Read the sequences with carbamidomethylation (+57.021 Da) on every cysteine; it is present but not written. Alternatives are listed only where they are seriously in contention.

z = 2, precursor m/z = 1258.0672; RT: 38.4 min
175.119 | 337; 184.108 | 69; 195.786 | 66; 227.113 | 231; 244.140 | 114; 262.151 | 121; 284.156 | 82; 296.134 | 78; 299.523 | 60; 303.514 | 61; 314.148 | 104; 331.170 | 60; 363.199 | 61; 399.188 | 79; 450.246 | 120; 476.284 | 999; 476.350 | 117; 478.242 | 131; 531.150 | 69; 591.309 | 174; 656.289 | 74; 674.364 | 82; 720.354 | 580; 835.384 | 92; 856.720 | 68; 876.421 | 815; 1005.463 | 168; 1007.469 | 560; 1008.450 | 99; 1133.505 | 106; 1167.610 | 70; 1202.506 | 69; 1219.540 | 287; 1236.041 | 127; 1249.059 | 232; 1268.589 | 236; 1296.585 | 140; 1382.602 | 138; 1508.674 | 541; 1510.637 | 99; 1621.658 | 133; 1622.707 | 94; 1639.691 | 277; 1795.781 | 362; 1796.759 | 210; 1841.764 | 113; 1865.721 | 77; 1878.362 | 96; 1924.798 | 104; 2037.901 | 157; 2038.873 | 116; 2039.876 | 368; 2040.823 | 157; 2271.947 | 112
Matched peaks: y4 at 476.284, b8 at 876.421, y6 at 720.354, y9 at 1007.469, b13 at 1508.674, b18 at 2039.876, b16 at 1795.781, y1 at 175.119, y11 at 1219.540, y14 at 1639.691, a11 at 1268.589, parent-H2O 2+ at 1249.059, b2-NH3 at 227.113, y5 at 591.309, b9 at 1005.463, y18 at 2037.901, b11 at 1296.585, y12 at 1382.602, b4 at 478.242, y2 at 262.151, a4 at 450.246, b2 at 244.140, y16 at 1841.764, y20 at 2271.947, b10 at 1133.505, b3-NH3 at 314.148, b17 at 1924.798, y13 at 1510.637, y14-NH3 at 1622.707, y7 at 835.384, b6 at 674.364, int(PVSD) at 399.188, int(PVSDEQ) at 656.289, y11-NH3 at 1202.506, y3 at 363.199, b3 at 331.170
Likeliest peptide: SRSFPVSDEQYPDATDEDLTSR (99%)
Mods: none
Elemental formula: C105H159N29O43
Monoisotopic mass: 2514.1147 Da
Intensity explained: 83%
Backbone bonds with an ion: 16 of 21
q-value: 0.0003
Protein: Osteopontin (Spp1, P08721)
Protein positions: 156-177

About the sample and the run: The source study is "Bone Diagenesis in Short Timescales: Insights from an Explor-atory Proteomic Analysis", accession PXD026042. The sample comes from Rattus rattus. Conditions of this sample: material: limb bone; extract: acid-insoluble guanidine hydrochloride extract. Cleavage enzyme: trypsin. What were the spectra measured on? Q Exactive HF.